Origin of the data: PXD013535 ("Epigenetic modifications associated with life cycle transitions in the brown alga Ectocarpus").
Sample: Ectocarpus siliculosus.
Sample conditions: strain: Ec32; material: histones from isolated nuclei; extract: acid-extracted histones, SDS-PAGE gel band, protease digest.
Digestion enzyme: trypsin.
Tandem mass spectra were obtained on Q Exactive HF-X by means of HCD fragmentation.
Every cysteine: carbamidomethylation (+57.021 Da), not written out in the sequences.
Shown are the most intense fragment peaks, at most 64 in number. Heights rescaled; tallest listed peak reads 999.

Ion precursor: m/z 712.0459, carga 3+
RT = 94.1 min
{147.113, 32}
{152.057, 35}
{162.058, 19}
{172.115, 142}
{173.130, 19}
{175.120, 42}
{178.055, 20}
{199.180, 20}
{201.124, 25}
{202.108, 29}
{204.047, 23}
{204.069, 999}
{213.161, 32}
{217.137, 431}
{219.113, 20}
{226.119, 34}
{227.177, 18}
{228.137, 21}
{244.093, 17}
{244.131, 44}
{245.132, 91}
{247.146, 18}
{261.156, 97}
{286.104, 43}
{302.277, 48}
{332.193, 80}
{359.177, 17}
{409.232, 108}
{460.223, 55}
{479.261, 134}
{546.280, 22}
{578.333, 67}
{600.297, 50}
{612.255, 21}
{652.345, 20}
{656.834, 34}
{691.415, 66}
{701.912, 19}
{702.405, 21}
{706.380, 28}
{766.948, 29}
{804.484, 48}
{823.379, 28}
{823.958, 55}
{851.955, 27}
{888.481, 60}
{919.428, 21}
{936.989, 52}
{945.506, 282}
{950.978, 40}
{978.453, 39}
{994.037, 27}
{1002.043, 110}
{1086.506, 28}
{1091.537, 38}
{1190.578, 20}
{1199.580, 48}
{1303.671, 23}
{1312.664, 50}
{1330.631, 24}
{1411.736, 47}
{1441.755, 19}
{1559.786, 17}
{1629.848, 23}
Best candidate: MLNEDELRESILLVFANK
How sure: secure
Molecular formula: C94H156N24O30S
Calculated mass: 2133.1140 Da
Error: +0.9 ppm
Intensity explained: 43%
Bond coverage: 11 of 17
Precursor neutral mass: 2133.116 Da
Order not shown by the fragments: D5-I11
Identified fragments: y1 147.113, y2 261.156, y3 332.193, y4 479.261, y5 578.333, y6 691.415, y14 2+ 823.958, y15 2+ 888.481, y16 2+ 945.506, y17 2+ 1002.043, b2 245.132, b3 359.177, b11 1330.631, y2-NH3 244.131, y16-NH3 2+ 936.989, a2 217.137, internal SI-CO 173.130, internal IL-CO 199.180, internal SI 201.124, internal LV 213.161, internal FA 219.113, internal IL 227.177, internal NE 244.093, internal VF 247.146